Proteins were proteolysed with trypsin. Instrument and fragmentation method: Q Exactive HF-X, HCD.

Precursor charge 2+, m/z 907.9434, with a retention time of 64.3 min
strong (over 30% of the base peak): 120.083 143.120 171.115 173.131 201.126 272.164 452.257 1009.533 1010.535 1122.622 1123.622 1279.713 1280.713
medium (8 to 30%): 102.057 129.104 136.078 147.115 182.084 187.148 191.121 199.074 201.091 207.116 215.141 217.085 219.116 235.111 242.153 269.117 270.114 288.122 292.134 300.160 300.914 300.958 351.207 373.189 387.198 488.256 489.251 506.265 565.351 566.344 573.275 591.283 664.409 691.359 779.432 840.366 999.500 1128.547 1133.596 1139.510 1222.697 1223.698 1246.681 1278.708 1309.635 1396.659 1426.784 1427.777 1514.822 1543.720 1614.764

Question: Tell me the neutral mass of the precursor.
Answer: It is 1813.872 Da, since (m/z − 1.00728) × 2 gives that value.

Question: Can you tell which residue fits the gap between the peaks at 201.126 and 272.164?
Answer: The peaks are 71.038 apart, matching alanine (A) with residue mass 71.037.

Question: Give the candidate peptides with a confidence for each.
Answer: TVAFSGLDALSHAFESY
Confidence: almost certain

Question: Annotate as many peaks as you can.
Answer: 102.057: imm. E | 120.083: imm. F | 136.078: imm. Y | 173.131: a_2 | 182.084: y_1 | 201.126: b_2 | 269.117: y_2 | 272.164: b_3 | 292.134: FSG internal | 300.160: LDA internal | 488.256: b_5-H2O | 506.265: b_5 | 840.366: y_7 | 1139.510: y_10 | 1309.635: y_12 | 1396.659: y_13 | 1543.720: y_14 | 1614.764: y_15

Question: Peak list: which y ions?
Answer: y1, y2, y7, y10, y12, y13, y14 and y15.

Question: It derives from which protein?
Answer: Aldehyde-alcohol dehydrogenase (adhE, A0AB35G039, Leuconostoc gelidum), residues 681 to 697.

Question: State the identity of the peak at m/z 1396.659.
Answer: The ion at m/z 1396.659 is y_13, corresponding to the last 13 residues (SGLDALSHAFESY), charge 1+.

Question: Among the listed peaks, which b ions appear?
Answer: b2, b3 and b5.